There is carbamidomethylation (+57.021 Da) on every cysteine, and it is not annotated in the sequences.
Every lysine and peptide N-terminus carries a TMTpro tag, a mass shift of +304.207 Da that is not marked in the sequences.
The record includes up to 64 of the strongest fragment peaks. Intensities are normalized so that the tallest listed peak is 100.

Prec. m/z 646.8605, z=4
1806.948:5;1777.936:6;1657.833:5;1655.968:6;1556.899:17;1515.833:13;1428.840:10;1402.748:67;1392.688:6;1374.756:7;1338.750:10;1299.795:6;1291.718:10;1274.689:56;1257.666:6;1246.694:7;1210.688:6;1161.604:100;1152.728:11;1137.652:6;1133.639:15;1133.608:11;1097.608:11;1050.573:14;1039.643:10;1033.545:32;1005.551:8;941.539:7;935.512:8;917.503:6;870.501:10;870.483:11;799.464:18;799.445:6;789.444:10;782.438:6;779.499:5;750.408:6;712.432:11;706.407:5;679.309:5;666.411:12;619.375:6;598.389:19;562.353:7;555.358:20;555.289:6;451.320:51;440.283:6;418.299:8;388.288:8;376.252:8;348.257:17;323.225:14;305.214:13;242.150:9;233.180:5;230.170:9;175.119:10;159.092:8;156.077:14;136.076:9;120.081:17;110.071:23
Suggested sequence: IHPM[+15.9949]AYQLQLQAASNFK
ID confidence: 0.99
Also possible: -
Modified residues: oxidation on M4; Matched intensity: 66%; Bond coverage: 15 of 16; Protein: Casein kinase II subunit beta (Csnk2b, P67874); Taxon: Rattus norvegicus
Matched peaks: Imm-H = 110.071, Imm-F = 120.081, Imm-Y = 136.076, QL internal = 242.150, tag ion = 305.214, b1 = 418.299, y1 = 451.320, b2 = 555.358, y2 = 598.389, y3 = 712.432, y4-NH3 = 782.438, b4 = 799.445, y4 = 799.464, b5 = 870.483, y5 = 870.501, y6 = 941.539, a6 = 1005.551, b6 = 1033.545, b7-CH4SO = 1097.608, a7 = 1133.608, b7 = 1161.604, b8-CH4SO = 1210.688, a8 = 1246.694, b8-NH3 = 1257.666, b8 = 1274.689, b9-CH4SO = 1338.750, a9 = 1374.756, b9 = 1402.748, b10 = 1515.833

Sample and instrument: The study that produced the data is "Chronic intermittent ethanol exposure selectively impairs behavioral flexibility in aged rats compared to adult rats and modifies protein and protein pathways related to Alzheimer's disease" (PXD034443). Derived from Rattus norvegicus. Experimental condition: material: hippocampus; time: aged (70 weeks old at start); tmt mix: ethanol gavage and water gavage rats; fraction: 16. Proteolysis was carried out with trypsin. The mass spectrometer used for acquisition was Q Exactive HF.